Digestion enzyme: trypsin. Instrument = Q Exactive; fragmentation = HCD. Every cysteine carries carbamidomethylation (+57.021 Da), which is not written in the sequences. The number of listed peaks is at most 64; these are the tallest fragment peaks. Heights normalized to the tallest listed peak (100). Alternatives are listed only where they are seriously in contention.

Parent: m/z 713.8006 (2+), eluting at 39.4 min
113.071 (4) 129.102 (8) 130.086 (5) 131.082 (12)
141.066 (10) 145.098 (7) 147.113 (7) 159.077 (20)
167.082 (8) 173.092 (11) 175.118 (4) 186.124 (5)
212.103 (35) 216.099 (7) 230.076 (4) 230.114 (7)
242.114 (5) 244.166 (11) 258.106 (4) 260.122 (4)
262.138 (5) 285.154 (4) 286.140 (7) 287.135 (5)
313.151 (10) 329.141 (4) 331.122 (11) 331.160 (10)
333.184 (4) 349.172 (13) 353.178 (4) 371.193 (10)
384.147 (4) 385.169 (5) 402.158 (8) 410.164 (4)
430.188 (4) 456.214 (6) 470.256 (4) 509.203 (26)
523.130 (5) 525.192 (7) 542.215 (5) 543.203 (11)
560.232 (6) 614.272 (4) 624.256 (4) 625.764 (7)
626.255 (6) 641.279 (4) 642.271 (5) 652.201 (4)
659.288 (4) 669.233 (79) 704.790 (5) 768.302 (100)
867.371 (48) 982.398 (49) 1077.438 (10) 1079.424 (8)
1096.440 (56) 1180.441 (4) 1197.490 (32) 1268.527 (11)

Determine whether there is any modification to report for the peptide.
The answer is no.

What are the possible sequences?
ASATNDVVCCSDK (confidence 0.99)

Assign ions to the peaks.
y1-H2O+ at 129.102, y1-NH3+ at 130.086, a2+ at 131.082, b2-H2O+ at 141.066, internal-AT-CO at 145.098, y1+ at 147.113, b2+ at 159.077, internal-AT at 173.092, b3-H2O+ at 212.103, internal-TN at 216.099, internal-ND at 230.076, b3+ at 230.114, internal-SAT-H2O at 242.114, internal-SAT at 260.122, y2+ at 262.138, internal-ATN at 287.135, b4-H2O+ at 313.151, b4+ at 331.160, y3+ at 349.172, y4+ at 509.203, internal-CCSD at 523.130, b6-H2O+ at 542.215, b6-NH3+ at 543.203, b6+ at 560.232, y11-H2O++ at 625.764, y11-NH3++ at 626.255, b7-NH3+ at 642.271, y5-NH3+ at 652.201, y5+ at 669.233, parent-H2O++ at 704.790, y6+ at 768.302, y7+ at 867.371, y8+ at 982.398, y9-NH3+ at 1079.424, y9+ at 1096.440, y10+ at 1197.490, y11+ at 1268.527

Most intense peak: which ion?
The identity of the m/z 768.302 peak is y6+: the last 6 residues (VCCSDK), charge 1+.